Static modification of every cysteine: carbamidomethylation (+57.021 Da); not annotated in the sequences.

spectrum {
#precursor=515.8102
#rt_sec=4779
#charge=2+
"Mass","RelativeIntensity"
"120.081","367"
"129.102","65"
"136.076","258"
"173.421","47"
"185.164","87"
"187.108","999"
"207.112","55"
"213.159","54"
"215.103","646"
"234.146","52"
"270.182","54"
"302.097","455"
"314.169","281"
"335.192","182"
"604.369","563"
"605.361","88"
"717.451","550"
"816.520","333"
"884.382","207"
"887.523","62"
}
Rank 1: DVVLGLVTSK [99%]
Mods: none | Calculated mass: 1029.6070 Da | Error: -1.1 ppm | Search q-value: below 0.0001 | Neutral mass: 1029.606 Da | Order not fixed by the main ion series: D1-V2, G5-V7, S9-K10
Annotated peaks: 187.108 (a2); 215.103 (b2); 604.369 (y6); 717.451 (y7); 816.520 (y8); 314.169 (b3); 335.192 (y3); 185.164 (VL-CO internal); 129.102 (y1-H2O); 213.159 (VL internal); 270.182 (VLG internal); 234.146 (y2)

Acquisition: The sample: organism: Liquorilactobacillus hordei; strain: TMW 1.1822; material: whole culture cells; treatment: none (single culture); time: 10 hour; medium: water kefir medium. Protease: trypsin. Acquisition: HCD on Q Exactive HF.